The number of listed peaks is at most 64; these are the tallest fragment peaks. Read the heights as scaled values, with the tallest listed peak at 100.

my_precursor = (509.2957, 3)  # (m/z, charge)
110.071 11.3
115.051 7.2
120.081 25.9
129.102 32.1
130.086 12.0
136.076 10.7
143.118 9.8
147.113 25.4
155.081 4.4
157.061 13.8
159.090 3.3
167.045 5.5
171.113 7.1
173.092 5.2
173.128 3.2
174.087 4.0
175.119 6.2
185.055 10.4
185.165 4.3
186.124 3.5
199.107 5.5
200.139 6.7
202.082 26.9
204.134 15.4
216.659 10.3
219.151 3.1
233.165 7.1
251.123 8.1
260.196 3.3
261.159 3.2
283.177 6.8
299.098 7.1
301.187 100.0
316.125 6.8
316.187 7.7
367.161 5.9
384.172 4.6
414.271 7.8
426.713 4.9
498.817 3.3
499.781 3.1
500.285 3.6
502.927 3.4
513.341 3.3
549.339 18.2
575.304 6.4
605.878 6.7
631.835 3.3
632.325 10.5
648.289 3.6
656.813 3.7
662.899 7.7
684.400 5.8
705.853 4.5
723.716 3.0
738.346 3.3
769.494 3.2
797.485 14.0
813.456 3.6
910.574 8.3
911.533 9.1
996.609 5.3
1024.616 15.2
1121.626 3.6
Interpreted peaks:
| m/z | ion |
|---|---|
| 147.11 | y1+ +K |
| 204.13 | y2+ +G |
| 301.19 | y3+ +P |
| 414.27 | y4+ +I |
| 513.34 | y5+ +V |
| 996.61 | y9+ |
| 498.82 | y9++ |
| 549.34 | y10++ +T |
| 605.88 | y11++ +L |
| 662.90 | y12++ +N |
| 202.08 | b2+ +SN |
| 316.13 | b3+ +N |
| 129.10 | y1-H2O+ |
| 130.09 | y1-NH3+ |
| 186.12 | y2-H2O+ |
| 283.18 | y3-H2O+ |
| 185.06 | b2-NH3+ |
| 299.10 | b3-NH3+ |
| 174.09 | a2+ |
| 155.08 | internal PG |
Call: SNNLTDRIVVIPGK
Confidence: 99%
Modified residues: none; Chemical formula: C66H116N20O21; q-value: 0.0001; Organism: Mus musculus; Stretches of unproven order: S1-N2, D6-V9

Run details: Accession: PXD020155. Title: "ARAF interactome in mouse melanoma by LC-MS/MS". The material is from Mus musculus. Experimental condition: strain: NRAS-mutated mouse melanoma cells; material: cultured melanoma cells; medium: HAM F-12 with 10% fetal bovine serum; extract: anti-ARAF immunoprecipitation, on-bead tryptic digest. The proteins were cleaved with trypsin. Peptides were fragmented with HCD and the spectra were recorded on Q Exactive HF-X.